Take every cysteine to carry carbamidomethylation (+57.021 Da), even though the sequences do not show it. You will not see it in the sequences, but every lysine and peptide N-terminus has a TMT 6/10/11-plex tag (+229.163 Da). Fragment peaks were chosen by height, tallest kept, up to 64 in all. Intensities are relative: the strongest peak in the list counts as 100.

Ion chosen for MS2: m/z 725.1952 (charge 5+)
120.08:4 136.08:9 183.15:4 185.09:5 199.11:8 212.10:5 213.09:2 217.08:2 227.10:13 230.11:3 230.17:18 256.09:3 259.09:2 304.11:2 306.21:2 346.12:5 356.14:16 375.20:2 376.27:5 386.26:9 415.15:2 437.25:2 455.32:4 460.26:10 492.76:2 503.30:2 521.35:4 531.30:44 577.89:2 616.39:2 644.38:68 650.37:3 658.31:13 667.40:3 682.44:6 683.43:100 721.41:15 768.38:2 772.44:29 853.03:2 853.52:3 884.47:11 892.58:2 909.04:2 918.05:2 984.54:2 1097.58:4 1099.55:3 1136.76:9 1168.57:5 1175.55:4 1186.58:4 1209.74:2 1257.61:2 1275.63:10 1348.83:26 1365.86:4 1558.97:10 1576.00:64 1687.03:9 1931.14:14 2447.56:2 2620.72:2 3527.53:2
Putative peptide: ETAIQTEDSAISESPEEPLPNLKPKPN (90%)
Modified residues: only the fixed ones; Calculated mass: 3620.9394 Da; Precursor mass error: +0.1 ppm; Cleavages seen: 12 of 26; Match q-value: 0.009; Source protein: Cordon-bleu protein-like 1 (COBLL1, Q53SF7); Residues: 775-801; Organism: Homo sapiens; Observed mass: 3620.940 Da; Peptide ends: one end was not made by the enzyme
Fragment annotation:
120.08 4 ?
136.08 9 ?
183.15 4 ?
185.09 5 internal SP
199.11 8 internal PE-CO
212.10 5 y(2)-H2O
213.09 2 y(2)-NH3
217.08 2 internal SE
227.10 13 internal PE
230.11 3 y(2)
230.17 18 tag ion
256.09 3 ?
259.09 2 internal EE
304.11 2 internal SES
306.21 2 ?
346.12 5 internal TED
356.14 16 internal PEE
375.20 2 ?
376.27 5 ?
386.26 9 ?
415.15 2 ?
437.25 2 ?
455.32 4 internal KP
460.26 10 b(2)
492.76 2 ?
503.30 2 a(3)
521.35 4 y(5)++
531.30 44 b(3)
577.89 2 y(6)++
616.39 2 a(4)
644.38 68 b(4)
650.37 3 ?
658.31 13 ?
667.40 3 y(4)-NH3
682.44 6 internal PNLK
683.43 100 y(8)++
721.41 15 ?
768.38 2 ?
772.44 29 b(5)
853.03 2 y(11)++
853.52 3 ?
884.47 11 ?
892.58 2 internal PLPNLK
909.04 2 y(12)-NH3++
918.05 2 ?
984.54 2 ?
1097.58 4 ?
1099.55 3 b(8)-H2O
1136.76 9 internal PNLKPK
1168.57 5 ?
1175.55 4 ?
1186.58 4 b(9)-H2O
1209.74 2 ?
1257.61 2 b(10)-H2O
1275.63 10 b(10)
1348.83 26 y(8)-NH3
1365.86 4 y(8)
1558.97 10 y(10)-NH3
1576.00 64 y(10)
1687.03 9 y(11)-H2O
1931.14 14 y(13)
2447.56 2 ?
2620.72 2 ?
3527.53 2 ?

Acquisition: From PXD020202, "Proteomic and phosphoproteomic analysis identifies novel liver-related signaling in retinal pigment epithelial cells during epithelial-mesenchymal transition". Species of origin: Homo sapiens. Experimental condition: strain: hiPSC-derived retinal pigment epithelium (from IMR-90 fibroblast iPSCs); material: cells. Proteolytic enzyme: trypsin. The mass spectrometer used for acquisition was Q Exactive. Charge deconvolution was applied to those fragments whose charge was readable.